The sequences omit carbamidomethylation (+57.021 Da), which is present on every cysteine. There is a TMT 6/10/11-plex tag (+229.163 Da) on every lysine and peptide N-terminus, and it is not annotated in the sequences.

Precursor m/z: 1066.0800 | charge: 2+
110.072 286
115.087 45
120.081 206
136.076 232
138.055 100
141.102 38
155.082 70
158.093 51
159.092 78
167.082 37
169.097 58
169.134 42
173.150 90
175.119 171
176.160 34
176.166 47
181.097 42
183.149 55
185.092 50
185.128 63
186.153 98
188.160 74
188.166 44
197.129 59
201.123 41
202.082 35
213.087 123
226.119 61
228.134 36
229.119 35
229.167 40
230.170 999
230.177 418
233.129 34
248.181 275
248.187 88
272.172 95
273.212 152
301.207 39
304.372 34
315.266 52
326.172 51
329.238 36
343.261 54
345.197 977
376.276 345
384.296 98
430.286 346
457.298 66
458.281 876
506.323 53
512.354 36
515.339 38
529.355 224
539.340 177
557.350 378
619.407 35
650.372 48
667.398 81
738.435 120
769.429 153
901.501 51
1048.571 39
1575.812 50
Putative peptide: DLVPDLSNFYAQYK (prob. 0.99)
Chemical formula: C94[13C]8H153N19[15N]2O28; Error: +2.4 ppm; Backbone bonds with an ion: 10 of 13; Protein's organism: Homo sapiens
Ions assigned: 230.170 whole tag, 345.197 b1, 458.281 b2, 557.350 b3, 430.286 a2, 376.276 y1, 136.076 immonium Y, 529.355 a3, 120.081 immonium F, 539.340 y2, 769.429 b5, 213.087 internal PD, 738.435 y4, 667.398 y3, 197.129 internal VP, 326.172 internal PDL, 901.501 y5, 185.092 internal PD-CO, 650.372 y3-NH3, 169.134 internal VP-CO, 201.123 internal LS, 1048.571 y6, 229.119 internal DL, 202.082 internal SN

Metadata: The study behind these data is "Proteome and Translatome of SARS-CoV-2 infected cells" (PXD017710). The sample material stems from Homo sapiens. Enzyme: trypsin. Mass spectrometer Q Exactive HF, fragmentation HCD.